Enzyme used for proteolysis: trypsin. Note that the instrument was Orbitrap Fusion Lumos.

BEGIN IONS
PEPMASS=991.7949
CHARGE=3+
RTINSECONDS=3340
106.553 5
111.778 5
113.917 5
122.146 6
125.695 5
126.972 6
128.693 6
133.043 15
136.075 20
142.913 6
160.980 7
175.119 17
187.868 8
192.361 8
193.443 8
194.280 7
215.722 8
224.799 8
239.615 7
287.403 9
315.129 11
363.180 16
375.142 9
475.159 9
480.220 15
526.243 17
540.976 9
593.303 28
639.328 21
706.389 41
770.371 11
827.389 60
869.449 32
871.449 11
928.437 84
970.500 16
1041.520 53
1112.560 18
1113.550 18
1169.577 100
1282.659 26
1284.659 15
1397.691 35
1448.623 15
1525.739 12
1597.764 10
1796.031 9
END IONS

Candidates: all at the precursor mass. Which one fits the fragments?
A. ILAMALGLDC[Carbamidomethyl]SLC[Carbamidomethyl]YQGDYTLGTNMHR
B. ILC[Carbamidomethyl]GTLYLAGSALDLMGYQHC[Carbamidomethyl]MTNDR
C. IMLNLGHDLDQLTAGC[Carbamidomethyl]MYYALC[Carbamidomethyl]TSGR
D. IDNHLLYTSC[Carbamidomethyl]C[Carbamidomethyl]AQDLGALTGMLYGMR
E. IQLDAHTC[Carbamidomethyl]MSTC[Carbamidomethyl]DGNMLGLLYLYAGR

IDNHLLYTSC[Carbamidomethyl]C[Carbamidomethyl]AQDLGALTGMLYGMR, candidate D. b and y ion matches: 1 for A, 2 for B, 1 for C, 19 for D and 1 for E.

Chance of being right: 0.99
What each peak is: Imm-C(cam) (133.04); Imm-Y (136.08); y1 (175.12); AQD internal (315.13); y3 (363.18); C[Carbamidomethyl]AQD internal (475.16); b4 (480.22); y4 (526.24); b5 (593.30); y5 (639.33); b6 (706.39); y6 (770.37); y7 (827.39); b7 (869.45); y8 (928.44); b8 (970.50); y9 (1041.52); y10 (1112.56); y11 (1169.58); y12 (1282.66); y13 (1397.69); b12 (1448.62); y14 (1525.74)